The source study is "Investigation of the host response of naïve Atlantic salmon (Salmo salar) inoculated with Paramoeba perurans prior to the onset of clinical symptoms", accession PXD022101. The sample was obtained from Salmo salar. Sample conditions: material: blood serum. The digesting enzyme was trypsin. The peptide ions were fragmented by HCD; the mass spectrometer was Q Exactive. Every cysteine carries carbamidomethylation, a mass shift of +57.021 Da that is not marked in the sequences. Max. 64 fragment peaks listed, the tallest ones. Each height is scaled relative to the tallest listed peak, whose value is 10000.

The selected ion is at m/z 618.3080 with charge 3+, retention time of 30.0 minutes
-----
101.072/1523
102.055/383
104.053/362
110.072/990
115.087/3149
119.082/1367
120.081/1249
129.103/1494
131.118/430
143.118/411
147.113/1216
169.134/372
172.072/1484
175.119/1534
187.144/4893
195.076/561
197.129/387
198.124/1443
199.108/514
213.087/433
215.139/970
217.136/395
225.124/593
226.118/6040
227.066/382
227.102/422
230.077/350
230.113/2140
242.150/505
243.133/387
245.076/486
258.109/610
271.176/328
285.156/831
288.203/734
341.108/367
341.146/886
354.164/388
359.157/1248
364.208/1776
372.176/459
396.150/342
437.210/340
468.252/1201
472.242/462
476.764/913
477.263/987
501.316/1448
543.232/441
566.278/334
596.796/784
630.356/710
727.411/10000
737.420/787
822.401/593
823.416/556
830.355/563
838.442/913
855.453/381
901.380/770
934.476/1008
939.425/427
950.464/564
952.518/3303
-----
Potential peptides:
1. TQELEDNAPQPENVLR	high
Mods: none
Formula: C77H125N23O30
Theoretical neutral mass: 1851.8963 Da
Matched intensity: 63%
Bonds covered: 10 of 15
From protein: Leucine-rich repeat-containing protein DDB_G0290503 isoform X1 (LOC106569441, A0ABM3CUI0)
Protein's organism: Salmo salar
Precursor neutral mass: 1851.902 Da
Order not fixed by the main ion series: T1-Q2, E5-N7, P9-Q10, N13-V14
Fragment matches: [(101.072, "imm Q"), (102.055, "imm E"), (175.119, "y1"), (198.124, "internal-PQ-CO"), (199.108, "internal-PE-CO"), (213.087, "b2-NH3"), (215.139, "internal-EL-CO"), (225.124, "internal-EL-H2O"), (226.118, "internal-PQ"), (227.066, "internal-ED-H2O"), (227.102, "internal-PE"), (230.077, "internal-DN"), (230.113, "b2"), (243.133, "internal-EL"), (245.076, "internal-ED"), (258.109, "internal-QE"), (271.176, "y2-NH3"), (288.203, "y2"), (341.146, "b3-H2O"), (354.164, "internal-ELE-H2O"), (359.157, "b3"), (364.208, "y6^2+"), (372.176, "internal-ELE"), (468.252, "y8-NH3^2+"), (472.242, "b4"), (476.764, "y8^2+"), (477.263, "y8^2+ isotope"), (501.316, "y4"), (630.356, "y5"), (727.411, "y6"), (830.355, "b7"), (838.442, "y7-NH3"), (901.380, "b8"), (952.518, "y8")]